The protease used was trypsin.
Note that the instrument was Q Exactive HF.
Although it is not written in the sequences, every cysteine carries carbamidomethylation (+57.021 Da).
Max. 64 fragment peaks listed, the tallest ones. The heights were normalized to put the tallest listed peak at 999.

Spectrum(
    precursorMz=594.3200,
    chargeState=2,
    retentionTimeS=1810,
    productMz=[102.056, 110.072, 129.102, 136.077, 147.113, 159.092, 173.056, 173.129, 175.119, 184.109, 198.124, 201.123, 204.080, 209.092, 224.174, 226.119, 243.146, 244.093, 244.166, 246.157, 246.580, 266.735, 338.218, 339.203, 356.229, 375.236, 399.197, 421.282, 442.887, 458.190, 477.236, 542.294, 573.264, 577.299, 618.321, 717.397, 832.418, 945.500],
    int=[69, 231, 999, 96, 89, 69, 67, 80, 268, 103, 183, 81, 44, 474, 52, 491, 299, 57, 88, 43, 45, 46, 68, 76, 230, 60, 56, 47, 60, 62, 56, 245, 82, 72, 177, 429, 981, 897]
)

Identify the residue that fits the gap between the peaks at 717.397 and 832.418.
The separation is 115.021, consistent with aspartate (D) at residue mass 115.027.

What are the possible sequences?
NKIDVNEISR [99%]

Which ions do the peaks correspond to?
102.06: E immonium, 173.13: IS-28 internal, 175.12: y1, 201.12: IS internal, 226.12: b2-17, 243.15: b2, 244.09: NE internal, 338.22: b3-18, 339.20: b3-17, 356.23: b3, 375.24: y3, 458.19: DVNE internal, 618.32: y5, 717.40: y6, 832.42: y7, 945.50: y8

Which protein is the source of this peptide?
AarF domain-containing protein kinase 1 (ADCK1, Q86TW2), residues 287 to 296.

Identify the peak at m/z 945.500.
It is y8 at m/z 945.500: the last 8 residues (IDVNEISR), charge 1+.

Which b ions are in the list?
b2 and b3.